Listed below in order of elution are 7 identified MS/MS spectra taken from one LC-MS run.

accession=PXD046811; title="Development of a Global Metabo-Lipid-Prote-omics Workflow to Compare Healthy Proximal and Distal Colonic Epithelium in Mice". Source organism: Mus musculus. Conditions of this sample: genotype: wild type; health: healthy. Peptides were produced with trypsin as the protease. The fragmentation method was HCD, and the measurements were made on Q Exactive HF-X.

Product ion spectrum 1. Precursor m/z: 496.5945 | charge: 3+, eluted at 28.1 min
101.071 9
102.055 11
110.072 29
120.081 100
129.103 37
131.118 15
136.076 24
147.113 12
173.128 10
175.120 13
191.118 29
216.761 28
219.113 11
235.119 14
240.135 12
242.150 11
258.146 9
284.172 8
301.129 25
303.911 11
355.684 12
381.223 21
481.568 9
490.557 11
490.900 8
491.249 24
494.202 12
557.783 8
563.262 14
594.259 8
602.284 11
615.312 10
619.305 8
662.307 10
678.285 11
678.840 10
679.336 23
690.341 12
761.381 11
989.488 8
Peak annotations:
- 147.11: y(1)
- 491.25: y(4)
- 619.31: y(5)
- 690.34: y(6)
- 761.38: y(7)
- 989.49: y(9)
- 242.15: b(2)
- 129.10: y(1)-H2O
- 258.15: y(2)-NH3
- 602.28: y(5)-NH3
- 615.31: y(11)-NH3++
- 678.84: y(12)-H2O++
- 679.34: y(12)-NH3++
- 355.68: b(6)-NH3++
- 101.07: Imm-Q
- 102.06: Imm-E
First choice: LQEKVEAAQSEQK, probability 99%
Calculated monoisotopic mass: 1486.7627 Da
Species: Mus musculus
Precursor neutral mass: 1486.762 Da

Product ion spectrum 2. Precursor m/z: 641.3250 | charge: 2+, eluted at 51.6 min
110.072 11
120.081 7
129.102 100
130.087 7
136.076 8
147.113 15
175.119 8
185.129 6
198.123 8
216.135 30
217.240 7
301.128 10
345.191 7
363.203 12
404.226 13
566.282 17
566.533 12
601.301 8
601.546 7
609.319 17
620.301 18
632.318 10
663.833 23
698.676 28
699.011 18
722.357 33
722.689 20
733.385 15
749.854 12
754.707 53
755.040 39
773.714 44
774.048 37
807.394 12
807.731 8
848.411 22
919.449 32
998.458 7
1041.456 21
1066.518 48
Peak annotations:
- 175.12: y(1)
- 404.23: y(4)
- 620.30: y(6)
- 733.39: y(7)
- 848.41: y(8)
- 919.45: y(9)
- 1066.52: y(10)
- 216.14: b(2)
- 363.20: b(3)
- 198.12: b(2)-H2O
- 345.19: b(3)-H2O
- 632.32: precursor-H2O++
- 120.08: Imm-F
First choice: SKFADLTDAASR, probability 99%
Calculated monoisotopic mass: 1280.6361 Da
Species: Mus musculus
Precursor neutral mass: 1280.635 Da

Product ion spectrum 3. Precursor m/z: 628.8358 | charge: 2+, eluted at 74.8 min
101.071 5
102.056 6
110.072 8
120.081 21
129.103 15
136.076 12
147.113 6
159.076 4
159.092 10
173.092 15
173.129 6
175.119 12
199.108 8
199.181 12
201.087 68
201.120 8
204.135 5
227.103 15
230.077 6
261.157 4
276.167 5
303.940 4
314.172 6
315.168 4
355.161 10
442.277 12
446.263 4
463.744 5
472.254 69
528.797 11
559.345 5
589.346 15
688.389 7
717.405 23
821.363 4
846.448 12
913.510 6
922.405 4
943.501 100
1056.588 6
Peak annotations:
- 175.12: y(1)
- 442.28: y(4)
- 589.35: y(5)
- 717.41: y(6)
- 846.45: y(7)
- 943.50: y(8)
- 472.25: y(8)++
- 1056.59: y(9)
- 528.80: y(9)++
- 201.09: b(2)
- 314.17: b(3)
- 463.74: y(8)-NH3++
- 173.09: a(2)
- 199.11: internal PE-CO
- 227.10: internal PE
- 355.16: internal PEQ
- 101.07: Imm-Q
- 102.06: Imm-E
- 120.08: Imm-F
First choice: AEIPEQFGPIR, probability 99%
Calculated monoisotopic mass: 1255.6561 Da
Species: Mus musculus
Precursor neutral mass: 1255.657 Da

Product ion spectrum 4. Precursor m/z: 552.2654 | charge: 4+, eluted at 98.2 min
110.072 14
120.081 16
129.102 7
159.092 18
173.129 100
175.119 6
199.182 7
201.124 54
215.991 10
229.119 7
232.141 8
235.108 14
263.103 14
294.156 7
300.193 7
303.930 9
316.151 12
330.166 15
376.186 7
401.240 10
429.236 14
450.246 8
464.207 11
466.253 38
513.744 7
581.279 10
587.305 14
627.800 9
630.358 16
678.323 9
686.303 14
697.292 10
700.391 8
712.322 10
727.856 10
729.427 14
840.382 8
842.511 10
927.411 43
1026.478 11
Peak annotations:
- 175.12: y(1)
- 450.25: y(3)
- 587.31: y(4)
- 294.16: y(4)++
- 700.39: y(5)
- 686.30: b(5)
- 697.29: b(11)++
- 110.07: Imm-H
- 120.08: Imm-F
- 159.09: Imm-W
First choice: DRYNHWFDGMALLHQFR, probability 90%
Calculated monoisotopic mass: 2205.0327 Da
Species: Mus musculus
Precursor neutral mass: 2205.032 Da
Further peaks fit a co-eluting peptide: DFLVNVLER, 2+, precursor 552.81. Ions: b(2) 263.10, b(3) 376.19, y(5) 630.36, y(6) 729.43, y(7) 842.51

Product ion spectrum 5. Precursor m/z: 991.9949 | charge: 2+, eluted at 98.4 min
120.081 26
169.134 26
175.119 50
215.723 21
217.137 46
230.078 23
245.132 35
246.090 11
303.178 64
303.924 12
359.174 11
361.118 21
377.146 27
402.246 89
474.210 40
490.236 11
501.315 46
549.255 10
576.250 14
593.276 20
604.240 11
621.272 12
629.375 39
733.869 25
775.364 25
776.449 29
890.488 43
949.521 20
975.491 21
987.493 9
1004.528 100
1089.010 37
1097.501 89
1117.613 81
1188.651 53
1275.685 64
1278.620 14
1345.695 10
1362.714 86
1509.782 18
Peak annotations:
- 175.12: y(1)
- 303.18: y(2)
- 402.25: y(3)
- 501.32: y(4)
- 629.38: y(5)
- 776.45: y(6)
- 890.49: y(7)
- 1004.53: y(8)
- 1117.61: y(9)
- 1188.65: y(10)
- 1275.69: y(11)
- 1362.71: y(12)
- 1509.78: y(13)
- 245.13: b(2)
- 359.17: b(3)
- 621.27: b(5)
- 987.49: y(8)-NH3
- 1345.70: y(12)-NH3
- 604.24: b(5)-NH3
- 217.14: a(2)
- 593.28: a(5)
- 230.08: internal ND
- 246.09: internal MN
- 361.12: internal MND
- 377.15: internal NDF
- 120.08: Imm-F
First choice: LMNDFSSALNNFQVVQR, probability 99%
Calculated monoisotopic mass: 1981.9680 Da
Species: Mus musculus
Precursor neutral mass: 1981.975 Da

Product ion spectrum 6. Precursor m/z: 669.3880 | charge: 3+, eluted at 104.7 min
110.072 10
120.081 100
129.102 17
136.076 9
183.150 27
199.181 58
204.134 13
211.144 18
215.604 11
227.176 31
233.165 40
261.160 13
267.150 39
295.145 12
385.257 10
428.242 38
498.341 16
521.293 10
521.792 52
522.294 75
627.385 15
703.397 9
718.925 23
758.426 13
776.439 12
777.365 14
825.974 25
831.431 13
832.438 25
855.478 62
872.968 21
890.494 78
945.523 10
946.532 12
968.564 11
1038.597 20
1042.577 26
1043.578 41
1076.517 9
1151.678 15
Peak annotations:
- 385.26: y(3)
- 498.34: y(4)
- 627.39: y(5)
- 758.43: y(6)
- 855.48: y(7)
- 428.24: y(7)++
- 968.56: y(8)
- 718.93: y(12)++
- 776.44: y(13)++
- 825.97: y(14)++
- 890.49: y(15)++
- 227.18: b(2)
- 1038.60: b(9)
- 1151.68: b(10)
- 199.18: a(2)
- 183.15: internal LP-CO
- 211.14: internal LP
First choice: LLEVDNRVVLPMELPIR, probability 99%
Calculated monoisotopic mass: 2005.1394 Da
Precursor neutral mass: 2005.142 Da

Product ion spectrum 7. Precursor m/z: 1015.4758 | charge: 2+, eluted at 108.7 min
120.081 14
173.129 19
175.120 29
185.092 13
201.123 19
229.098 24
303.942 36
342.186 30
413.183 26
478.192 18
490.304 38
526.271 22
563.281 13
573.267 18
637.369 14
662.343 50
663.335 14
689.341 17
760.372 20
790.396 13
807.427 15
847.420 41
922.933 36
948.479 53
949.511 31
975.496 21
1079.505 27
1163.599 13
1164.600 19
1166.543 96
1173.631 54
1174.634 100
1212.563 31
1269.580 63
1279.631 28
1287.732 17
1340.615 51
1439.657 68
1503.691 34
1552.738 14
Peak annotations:
- 175.12: y(1)
- 662.34: y(5)
- 790.40: y(7)
- 847.42: y(8)
- 948.48: y(9)
- 1079.51: y(10)
- 1166.54: y(11)
- 1279.63: y(12)
- 1439.66: y(13)
- 1552.74: y(14)
- 478.19: b(5)
- 573.27: b(6)-H2O
- 120.08: Imm-F
First choice: GTGDFIC[+57.0215]ISMTGGAPWGFR, probability 90%
Calculated monoisotopic mass: 2028.9186 Da
Species: Mus musculus
Precursor neutral mass: 2028.937 Da